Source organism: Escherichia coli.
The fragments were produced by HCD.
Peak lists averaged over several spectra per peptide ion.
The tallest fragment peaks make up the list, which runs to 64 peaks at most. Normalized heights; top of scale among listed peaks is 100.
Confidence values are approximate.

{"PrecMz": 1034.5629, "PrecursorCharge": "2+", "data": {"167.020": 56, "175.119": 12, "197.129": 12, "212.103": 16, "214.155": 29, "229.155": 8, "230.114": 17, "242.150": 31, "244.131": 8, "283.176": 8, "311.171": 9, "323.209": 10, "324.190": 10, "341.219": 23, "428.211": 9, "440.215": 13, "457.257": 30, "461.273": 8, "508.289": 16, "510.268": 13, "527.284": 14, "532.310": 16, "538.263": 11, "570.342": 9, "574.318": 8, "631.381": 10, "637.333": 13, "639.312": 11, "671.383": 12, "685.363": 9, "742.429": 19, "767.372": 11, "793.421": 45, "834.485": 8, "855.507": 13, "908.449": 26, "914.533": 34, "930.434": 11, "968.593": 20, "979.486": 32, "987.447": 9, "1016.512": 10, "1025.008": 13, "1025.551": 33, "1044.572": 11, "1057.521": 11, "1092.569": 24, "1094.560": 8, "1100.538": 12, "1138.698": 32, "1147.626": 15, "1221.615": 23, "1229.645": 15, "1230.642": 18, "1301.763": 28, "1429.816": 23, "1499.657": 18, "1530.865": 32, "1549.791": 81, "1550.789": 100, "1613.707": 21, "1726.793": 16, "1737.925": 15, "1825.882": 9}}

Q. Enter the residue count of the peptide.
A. It contains 19 residues.

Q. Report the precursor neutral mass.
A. By the relation M = (m/z − 1.00728) × 2, M is 2067.111 Da.

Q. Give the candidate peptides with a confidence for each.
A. LADTHTQYGILLATLPQGR
ID confidence: confident
Lower-ranked matches: -

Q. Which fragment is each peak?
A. y1 = 175.119; y4 = 457.257; y5 = 570.342; y6 = 671.383; y7 = 742.429; y8 = 855.507; y9 = 968.593; y11 = 1138.698; y12 = 1301.763; y13 = 1429.816; y14 = 1530.865; b5 = 538.263; b6 = 639.312; b7 = 767.372; b8 = 930.434; b9 = 987.447; b10 = 1100.538; a5 = 510.268; p-H2O^2 = 1025.551

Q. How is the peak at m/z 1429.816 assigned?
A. The peak at m/z 1429.816 is the ion y13, which here means the last 13 residues (QYGILLATLPQGR), charge 1+.

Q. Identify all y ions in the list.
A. y1, y4, y5, y6, y7, y8, y9, y11, y12, y13 and y14.

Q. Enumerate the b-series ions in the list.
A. b5, b6, b7, b8, b9 and b10.